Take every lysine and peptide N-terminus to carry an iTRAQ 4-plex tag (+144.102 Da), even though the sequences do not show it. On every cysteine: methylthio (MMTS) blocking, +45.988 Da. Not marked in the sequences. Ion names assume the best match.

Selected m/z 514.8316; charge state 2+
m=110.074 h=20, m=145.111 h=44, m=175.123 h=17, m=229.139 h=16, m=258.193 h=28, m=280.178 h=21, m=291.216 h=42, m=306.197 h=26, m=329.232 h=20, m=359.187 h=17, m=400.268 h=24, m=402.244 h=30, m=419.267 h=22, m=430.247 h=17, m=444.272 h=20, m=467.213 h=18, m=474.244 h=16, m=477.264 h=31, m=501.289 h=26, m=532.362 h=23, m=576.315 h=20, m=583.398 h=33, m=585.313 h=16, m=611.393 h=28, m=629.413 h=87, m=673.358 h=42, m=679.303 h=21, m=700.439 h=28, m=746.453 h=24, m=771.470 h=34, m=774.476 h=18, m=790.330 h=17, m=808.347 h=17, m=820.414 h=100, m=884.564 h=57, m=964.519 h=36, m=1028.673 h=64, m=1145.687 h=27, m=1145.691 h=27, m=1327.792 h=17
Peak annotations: [(291.216, "y_1+ +K"), (419.267, "y_2+ +Q"), (532.362, "y_3+ +L"), (629.413, "y_4+ +P"), (700.439, "y_5+ +A"), (771.470, "y_6+ +A"), (258.193, "b_1+ +L"), (329.232, "b_2+ +A"), (400.268, "b_3+ +A"), (402.244, "y_2-NH3+"), (1028.673, "parent+"), (145.111, "intact tag")]
Proposed sequence: LAAPLQK
P(correct): 99%
Elemental formula: C42[13C]6H85N11[15N]2O11; Theoretical neutral mass: 1027.6634 Da; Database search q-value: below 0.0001; From protein: Glucose-1-phosphate thymidylyltransferase (rfbA, A0A2W1K1N4); Order not shown by the fragments: none

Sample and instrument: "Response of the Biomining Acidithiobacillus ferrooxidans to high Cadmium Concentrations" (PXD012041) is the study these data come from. Taxonomy: Acidithiobacillus ferrooxidans ATCC 53993. The study asks how the biomining acidophile Acidithiobacillus ferrooxidans ATCC 53993 copes with high cadmium concentrations. Cells grown without cadmium, cells adapted to 100 mM CdSO4 and cells given a 60 min shock in 75 mM CdSO4 were compared by iTRAQ 4-plex quantitative proteomics. The three labelled samples were pooled into one mix, which was injected three times as technical replicates. Sample details: strain: ATCC 53993; material: cells; itraq mix: control (114), adapted to 100 mM CdSO4 (115), 60 min shock in 75 mM CdSO4 (116). Proteins were proteolysed with trypsin. The spectra were recorded on TripleTOF 5600.